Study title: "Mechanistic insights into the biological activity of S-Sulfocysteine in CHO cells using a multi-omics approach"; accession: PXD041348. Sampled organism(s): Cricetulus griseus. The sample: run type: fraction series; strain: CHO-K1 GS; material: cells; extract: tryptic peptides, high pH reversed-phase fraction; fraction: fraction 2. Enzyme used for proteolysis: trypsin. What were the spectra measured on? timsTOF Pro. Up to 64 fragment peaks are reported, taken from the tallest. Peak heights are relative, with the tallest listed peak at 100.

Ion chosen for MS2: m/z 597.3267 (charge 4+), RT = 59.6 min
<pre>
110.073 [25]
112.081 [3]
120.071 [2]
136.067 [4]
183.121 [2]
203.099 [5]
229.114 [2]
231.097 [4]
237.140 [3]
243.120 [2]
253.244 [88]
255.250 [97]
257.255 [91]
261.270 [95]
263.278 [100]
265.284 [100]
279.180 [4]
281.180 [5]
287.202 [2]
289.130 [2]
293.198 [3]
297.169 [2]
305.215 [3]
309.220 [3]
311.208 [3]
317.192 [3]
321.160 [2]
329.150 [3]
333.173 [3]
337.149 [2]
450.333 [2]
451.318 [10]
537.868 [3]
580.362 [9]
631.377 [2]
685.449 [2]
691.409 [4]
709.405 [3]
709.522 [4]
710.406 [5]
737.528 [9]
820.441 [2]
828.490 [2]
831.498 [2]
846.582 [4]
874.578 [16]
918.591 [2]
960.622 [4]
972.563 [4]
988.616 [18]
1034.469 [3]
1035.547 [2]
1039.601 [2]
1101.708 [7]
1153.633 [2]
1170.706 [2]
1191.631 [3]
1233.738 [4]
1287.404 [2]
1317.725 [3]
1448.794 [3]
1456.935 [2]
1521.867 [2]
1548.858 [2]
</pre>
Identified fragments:
| m/z | ion |
|---|---|
| 451.318 | y1 +K[TMTpro] |
| 580.362 | y2 +E |
| 709.405 | y3 +E |
| 737.528 | b1 +[TMTpro]-K[TMTpro] |
| 874.578 | b2 +H |
| 988.616 | b3 +N |
| 1101.708 | b4 +L |
| 631.377 | b5++ +C[Carbamidomethyl] |
| 1548.858 | b8 +GET |
| 820.441 | y4-H2O |
| 709.522 | a1 |
| 846.582 | a2 |
| 960.622 | a3 |
| 110.073 | imm(H) |
| 305.215 | intact tag |
Peptide: [TMTpro]-K[TMTpro]HNLC[Carbamidomethyl]GETEEEK[TMTpro], fairly confident
Mods: a TMTpro tag on the N-terminus, a TMTpro tag on K1, carbamidomethylation on C5 and a TMTpro tag on K12
Chemical formula: C83[13C]21H171N21[15N]6O33S
Precursor mass error: -0.1 ppm
Intensity explained: 15%
Bonds covered: 9 of 11
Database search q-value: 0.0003
Order not fixed by the main ion series: G6-T8